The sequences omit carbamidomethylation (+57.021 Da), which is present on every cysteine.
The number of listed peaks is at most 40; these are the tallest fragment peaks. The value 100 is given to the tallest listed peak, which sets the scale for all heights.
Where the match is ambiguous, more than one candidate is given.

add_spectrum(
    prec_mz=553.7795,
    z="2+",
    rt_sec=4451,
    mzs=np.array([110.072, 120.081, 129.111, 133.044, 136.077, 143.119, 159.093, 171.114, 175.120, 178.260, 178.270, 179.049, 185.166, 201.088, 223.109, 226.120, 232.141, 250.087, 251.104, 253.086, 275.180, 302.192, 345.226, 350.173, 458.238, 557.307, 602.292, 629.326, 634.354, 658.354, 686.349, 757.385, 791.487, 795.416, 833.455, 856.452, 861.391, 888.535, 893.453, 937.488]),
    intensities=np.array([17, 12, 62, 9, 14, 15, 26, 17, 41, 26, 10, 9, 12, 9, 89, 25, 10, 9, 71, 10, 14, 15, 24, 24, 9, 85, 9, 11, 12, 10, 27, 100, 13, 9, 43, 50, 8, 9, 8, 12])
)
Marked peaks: 757.385: y7, 223.109: a2, 557.307: y5, 251.104: b2, 856.452: y8, 175.120: y1, 686.349: y6, 350.173: b3, 345.226: y3, 171.114: internal VA, 143.119: internal VA-CO, 136.077: imm Y, 232.141: y2, 201.088: internal AE
Leading candidate: SYVAEPDLGR, very strong, 99%
Precursor mass error: +3.7 ppm
Explained intensity: 59%
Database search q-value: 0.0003
Source protein: Probable protein secretion protein, HlyD family (RHE_CH03250, Q2K572)
Position in protein: 249-258
Protein's organism: Rhizobium etli
Residues whose order the peaks leave open: S1-Y2, P6-D7

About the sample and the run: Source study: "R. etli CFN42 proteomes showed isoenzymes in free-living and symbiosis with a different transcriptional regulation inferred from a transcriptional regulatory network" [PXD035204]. Sample organism: Rhizobium etli CFN 42. Sample conditions: strain: CFN42; material: bacteroids from root nodules; setting: symbiosis with Phaseolus vulgaris; time: 18 days post-inoculation. Protease for the digest: trypsin. Note that the data were acquired on LTQ with HCD fragmentation.